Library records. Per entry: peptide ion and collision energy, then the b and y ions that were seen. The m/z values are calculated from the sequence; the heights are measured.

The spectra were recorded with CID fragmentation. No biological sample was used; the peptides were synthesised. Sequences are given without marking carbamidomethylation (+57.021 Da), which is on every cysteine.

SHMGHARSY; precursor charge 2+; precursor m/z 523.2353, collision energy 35
182.08  4 <y1>
207.08  4 <b4(2+)>
225.10  70 <b2>
269.11  3 <y2>
311.13  2 <b6(2+)>
345.67  1 <y6(2+)>
356.14  43 <b3>
389.18  18 <b7(2+)>
411.19  10 <y7(2+)>
413.16  10 <b4>
425.21  12 <y3>
432.70  29 <b8(2+)>
479.72  20 <y8(2+)>
496.25  57 <y4>
550.22  8 <b5>
621.26  7 <b6>
633.31  17 <y5>
690.33  84 <y6>
777.36  2 <b7>
821.37  100 <y7>
864.39  1 <b8>
958.43  1 <y8>

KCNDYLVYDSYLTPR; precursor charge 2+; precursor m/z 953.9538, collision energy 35
272.17  4 <y2>
289.13  1 <b2>
373.22  15 <y3>
403.18  2 <b3>
426.22  1 <y7(2+)>
486.30  7 <y4>
507.75  2 <y8(2+)>
518.20  23 <b4>
528.74  1 <b8(2+)>
557.28  1 <y9(2+)>
586.26  2 <b9(2+)>
649.37  12 <y5>
681.27  9 <b5>
695.36  1 <y11(2+)>
711.31  1 <b11(2+)>
736.40  82 <y6>
752.87  1 <y12(2+)>
794.35  23 <b6>
809.89  1 <y13(2+)>
851.43  31 <y7>
893.42  41 <b7>
1014.49  100 <y8>
1056.48  11 <b8>
1113.56  67 <y9>
1171.51  42 <b9>
1226.64  41 <y10>
1258.54  4 <b10>
1389.70  46 <y11>
1421.60  5 <b11>
1504.73  7 <y12>
1534.69  8 <b12>
1618.77  12 <y13>
1635.74  9 <b13>
1732.79  1 <b14>
1778.81  12 <y14>

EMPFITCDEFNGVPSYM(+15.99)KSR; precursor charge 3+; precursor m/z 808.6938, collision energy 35
261.09  2 <b2>
262.15  1 <y2>
269.14  1 <y4(2+)>
358.14  4 <b3>
390.25  3 <y3>
394.19  2 <y6(2+)>
442.72  17 <y7(2+)>
492.25  3 <y8(2+)>
505.21  1 <b4>
537.28  1 <y4>
577.78  1 <y10(2+)>
618.30  5 <b5>
700.34  3 <y5>
715.84  2 <y12(2+)>
719.34  7 <b6>
773.35  10 <y13(2+)>
787.38  9 <y6>
853.37  29 <y14(2+)>
879.37  1 <b7>
884.43  10 <y7>
903.89  100 <y15(2+)>
960.43  22 <y16(2+)>
983.50  1 <y8>
994.40  1 <b8>
1033.97  4 <y17(2+)>
1040.52  1 <y9>
1081.97  1 <b18(2+)>
1123.44  1 <b9>
1125.48  3 <b19(2+)>
1301.63  1 <y11>
1441.58  1 <b12>
1540.64  1 <b13>
1806.78  1 <y15>

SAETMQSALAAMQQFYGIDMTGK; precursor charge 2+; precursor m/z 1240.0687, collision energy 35
389.17  1 <b4>
436.22  10 <y4>
520.21  5 <b5>
551.25  59 <y5>
644.31  2 <y11(2+)>
648.27  6 <b6>
664.33  7 <y6>
709.83  1 <y12(2+)>
721.35  79 <y7>
735.30  3 <b7>
745.34  1 <y13(2+)>
806.33  9 <b8>
884.42  72 <y8>
916.44  2 <y17(2+)>
919.42  23 <b9>
990.46  39 <b10>
1031.49  58 <y9>
1061.49  42 <b11>
1159.55  41 <y10>
1192.53  26 <b12>
1196.55  3 <y22(2+)>
1287.60  54 <y11>
1320.59  8 <b13>
1418.64  73 <y12>
1448.65  18 <b14>
1489.68  100 <y13>
1560.72  73 <y14>
1595.72  17 <b15>
1673.80  26 <y15>
1744.84  14 <y16>
1758.78  20 <b16>
1815.80  6 <b17>
1831.87  11 <y17>
1928.89  20 <b18>
1959.93  3 <y18>